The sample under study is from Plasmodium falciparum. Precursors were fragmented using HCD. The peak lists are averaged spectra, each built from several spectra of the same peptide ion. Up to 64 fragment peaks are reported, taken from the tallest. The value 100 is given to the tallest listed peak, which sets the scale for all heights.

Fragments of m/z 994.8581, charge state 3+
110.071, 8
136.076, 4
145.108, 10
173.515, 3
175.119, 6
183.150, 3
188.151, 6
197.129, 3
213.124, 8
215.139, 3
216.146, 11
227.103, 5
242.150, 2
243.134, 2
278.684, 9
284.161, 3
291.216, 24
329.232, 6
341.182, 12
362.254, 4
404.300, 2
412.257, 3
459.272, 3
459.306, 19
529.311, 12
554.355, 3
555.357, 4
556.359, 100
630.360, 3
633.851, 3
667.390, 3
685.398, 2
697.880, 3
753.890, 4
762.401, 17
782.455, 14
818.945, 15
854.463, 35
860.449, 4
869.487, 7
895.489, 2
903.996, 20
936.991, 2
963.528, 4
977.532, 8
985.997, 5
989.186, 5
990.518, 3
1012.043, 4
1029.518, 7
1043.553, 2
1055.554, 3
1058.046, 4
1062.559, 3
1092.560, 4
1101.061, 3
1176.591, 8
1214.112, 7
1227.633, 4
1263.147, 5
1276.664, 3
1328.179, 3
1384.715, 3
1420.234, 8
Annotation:
291.216	y(1)
362.254	y(2)
459.306	y(3)
556.359	y(4)
278.684	y(4)^2+
685.398	y(5)
782.455	y(6)
869.487	y(7)
1029.518	y(8)
1176.591	y(9)
936.991	y(15)^2+
1227.633	y(20)^2+
1263.147	y(21)^2+
216.146	b(1)
329.232	b(2)
529.311	b(4)
630.360	b(5)
860.449	b(7)
633.851	b(10)^2+
697.880	b(11)^2+
762.401	b(12)^2+
818.945	b(13)^2+
854.463	b(14)^2+
903.996	b(15)^2+
977.532	b(16)^2+
1101.061	b(18)^2+
1214.112	b(20)^2+
667.390	y(5)-H2O
753.890	b(12)-NH3^2+
895.489	b(15)-NH3^2+
188.151	a(1)
989.186	precursor-NH3^3+
215.139	LE-CO internal
227.103	PE internal
243.134	LE internal
110.071	H immonium
145.108	cleaved tag
Proposed peptide: [+144.1021]-ALEATTEHIRQELAVFC[+57.0215]SPEPPAK[+144.1021] 99%
Chemical formula: C126[13C]6H212N34[15N]2O40S
Theoretical neutral mass: 2981.5524 Da
Matched intensity: 79%
Stretches of unproven order: T6-E7, H8-I9